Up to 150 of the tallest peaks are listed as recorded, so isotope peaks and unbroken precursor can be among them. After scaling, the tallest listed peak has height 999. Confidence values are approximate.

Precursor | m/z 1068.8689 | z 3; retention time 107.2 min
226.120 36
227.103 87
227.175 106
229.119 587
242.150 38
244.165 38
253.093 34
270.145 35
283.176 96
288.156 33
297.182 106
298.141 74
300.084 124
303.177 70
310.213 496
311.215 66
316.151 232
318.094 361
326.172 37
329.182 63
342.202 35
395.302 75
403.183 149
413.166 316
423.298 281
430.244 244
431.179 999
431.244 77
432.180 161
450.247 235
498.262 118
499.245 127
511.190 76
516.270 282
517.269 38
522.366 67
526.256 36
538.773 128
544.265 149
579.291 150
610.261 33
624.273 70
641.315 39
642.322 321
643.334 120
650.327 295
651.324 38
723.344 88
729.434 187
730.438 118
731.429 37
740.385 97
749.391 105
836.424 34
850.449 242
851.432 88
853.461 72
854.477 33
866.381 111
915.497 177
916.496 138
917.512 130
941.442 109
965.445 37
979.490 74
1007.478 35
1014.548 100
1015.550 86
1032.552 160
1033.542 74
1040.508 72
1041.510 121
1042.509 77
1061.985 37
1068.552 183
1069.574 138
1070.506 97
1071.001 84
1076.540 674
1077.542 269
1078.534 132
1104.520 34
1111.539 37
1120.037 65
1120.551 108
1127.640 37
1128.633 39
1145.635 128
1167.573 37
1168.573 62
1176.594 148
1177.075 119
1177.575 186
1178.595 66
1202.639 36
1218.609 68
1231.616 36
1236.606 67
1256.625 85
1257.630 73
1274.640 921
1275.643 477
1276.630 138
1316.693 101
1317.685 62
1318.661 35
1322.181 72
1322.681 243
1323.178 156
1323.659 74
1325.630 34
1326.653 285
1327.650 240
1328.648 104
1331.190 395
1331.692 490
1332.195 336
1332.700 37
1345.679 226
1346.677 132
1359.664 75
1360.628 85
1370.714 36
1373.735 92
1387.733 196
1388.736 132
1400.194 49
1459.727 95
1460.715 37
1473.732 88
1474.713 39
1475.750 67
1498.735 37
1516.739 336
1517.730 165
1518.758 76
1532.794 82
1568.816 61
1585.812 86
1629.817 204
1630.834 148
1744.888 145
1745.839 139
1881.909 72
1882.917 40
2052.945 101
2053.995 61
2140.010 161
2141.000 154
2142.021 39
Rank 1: LDSDIPLVLVSGNHDLGNAPTPETVAEFQR [near certain]
Mods: none | Elemental formula: C140H222N38O48 | Theoretical neutral mass: 3203.6099 Da | Precursor mass error: -7.8 ppm | Share of listed intensity explained: 61% | Bonds covered: 22 of 29 | From protein: Serine/threonine-protein phosphatase CPPED1 (CPPED1, A0ABI7WIN5) | Protein's organism: Felis catus | Order not shown by the fragments: L1-D2, L7-V8, S11-N13, H14-D15, P20-T21, Q29-R30
Identified fragments:
  303.18 y2
  450.25 y3
  579.29 y4
  650.33 y5
  749.39 y6
  850.45 y7
  979.49 y8
  1076.54 y9
  538.77 y9²⁺
  1274.64 y11
  1345.68 y12
  1459.73 y13
  1516.74 y14
  1629.82 y15
  1881.91 y17
  2140.01 y20
  1070.51 y20²⁺
  1120.04 y21²⁺
  1176.59 y22²⁺
  1331.19 y25²⁺
  1387.73 y26²⁺
  229.12 b2
  316.15 b3
  431.18 b4
  544.27 b5
  641.32 b6
  853.46 b8
  1256.63 y11-H2O
  1498.74 y14-H2O
  1061.99 y20-NH3²⁺
  1111.54 y21-NH3²⁺
  1167.57 y22-H2O²⁺
  1322.18 y25-H2O²⁺
  1322.68 y25-NH3²⁺
  298.14 b3-H2O
  413.17 b4-H2O
  526.26 b5-H2O
  836.42 b16-NH3²⁺
  288.16 a3
  403.18 a4
  516.27 a5
  227.10 int PE
  253.09 int HD
  270.15 int APT
  300.08 int DSD-H2O
  310.21 int PLV
  318.09 int DSD
  326.17 int DIP
  423.30 int IPLV
  522.37 int PLVLV
  311.22 int PLV M+1
  432.18 b4 M+1
  517.27 a5 M+1
  1071.00 y20²⁺ M+1
  1077.54 y9 M+1
  1257.63 y11-H2O M+1
  1275.64 y11 M+1
  1323.18 y25-NH3²⁺ M+1
  1331.69 y25²⁺ M+1
  1332.20 y25²⁺ M+2
  1332.70 y25²⁺ M+3
  1346.68 y12 M+1
  1517.73 y14 M+1
  1882.92 y17 M+1
  2141.00 y20 M+1
  2142.02 y20 M+2
Looks chimeric with: NRPTSIAWDGLDPGKLYTLVM(+15.99)TDPDAPSR (3+, m/z 1068.21): y4 430.24, y6 642.32, b9 1041.51, b12 1326.65

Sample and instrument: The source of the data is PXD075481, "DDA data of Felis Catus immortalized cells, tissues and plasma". This one is from Felis catus. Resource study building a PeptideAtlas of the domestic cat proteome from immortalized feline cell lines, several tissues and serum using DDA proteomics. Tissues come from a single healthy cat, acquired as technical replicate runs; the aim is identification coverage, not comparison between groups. Digestion protease: trypsin. Instrument and fragmentation method: Q Exactive HF, HCD.